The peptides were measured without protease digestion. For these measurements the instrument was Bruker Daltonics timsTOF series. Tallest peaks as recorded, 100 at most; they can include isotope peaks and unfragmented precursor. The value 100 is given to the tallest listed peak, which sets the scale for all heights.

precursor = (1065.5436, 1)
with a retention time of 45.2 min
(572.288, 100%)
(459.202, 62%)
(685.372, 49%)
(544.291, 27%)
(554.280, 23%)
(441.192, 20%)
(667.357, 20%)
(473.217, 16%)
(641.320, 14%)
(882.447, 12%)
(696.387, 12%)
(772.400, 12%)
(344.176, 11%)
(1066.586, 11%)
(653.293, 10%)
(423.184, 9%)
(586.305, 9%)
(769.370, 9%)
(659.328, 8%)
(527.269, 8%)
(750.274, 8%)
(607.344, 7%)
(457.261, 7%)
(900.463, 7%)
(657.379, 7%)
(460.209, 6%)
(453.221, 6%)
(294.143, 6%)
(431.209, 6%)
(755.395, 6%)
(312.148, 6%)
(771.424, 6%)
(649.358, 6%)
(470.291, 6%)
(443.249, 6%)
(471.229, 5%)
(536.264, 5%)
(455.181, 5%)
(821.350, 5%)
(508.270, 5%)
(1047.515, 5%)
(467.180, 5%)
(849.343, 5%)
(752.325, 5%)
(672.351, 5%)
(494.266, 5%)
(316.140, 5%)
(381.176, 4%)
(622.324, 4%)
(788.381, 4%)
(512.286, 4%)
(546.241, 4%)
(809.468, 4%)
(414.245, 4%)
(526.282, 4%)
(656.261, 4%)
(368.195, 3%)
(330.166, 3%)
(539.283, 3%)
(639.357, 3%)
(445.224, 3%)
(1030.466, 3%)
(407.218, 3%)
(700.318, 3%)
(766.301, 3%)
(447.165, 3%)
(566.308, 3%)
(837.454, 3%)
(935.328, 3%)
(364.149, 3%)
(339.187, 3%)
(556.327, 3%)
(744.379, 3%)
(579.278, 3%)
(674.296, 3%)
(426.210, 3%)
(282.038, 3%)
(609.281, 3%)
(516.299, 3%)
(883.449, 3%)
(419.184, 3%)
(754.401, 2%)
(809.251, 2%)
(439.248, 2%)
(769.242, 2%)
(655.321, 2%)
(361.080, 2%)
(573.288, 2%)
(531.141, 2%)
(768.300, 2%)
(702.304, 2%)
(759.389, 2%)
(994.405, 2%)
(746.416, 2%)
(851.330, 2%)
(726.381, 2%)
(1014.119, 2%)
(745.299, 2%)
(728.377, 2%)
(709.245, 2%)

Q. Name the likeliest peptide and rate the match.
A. EVTEIISQF
ID confidence: very high

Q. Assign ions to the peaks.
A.
294.143,y2
330.166,b3
344.176,int. TEI
381.176,y3
431.209,a4
441.192,b4-H2O
443.249,int. VTEI
457.261,int. TEII
459.202,b4
460.209,b4 isotope
494.266,y4
544.291,a5
554.280,b5-H2O
572.288,b5
573.288,b5 isotope
607.344,y5
657.379,a6
667.357,b6-H2O
685.372,b6
754.401,b7-H2O
772.400,b7
882.447,b8-H2O
883.449,b8-H2O isotope
900.463,b8
1047.515,precursor-H2O

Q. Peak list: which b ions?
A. b3, b4, b5, b6, b7 and b8.

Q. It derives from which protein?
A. A-kinase anchor protein 9 (AKAP9, Q99996), residues 2816 to 2824.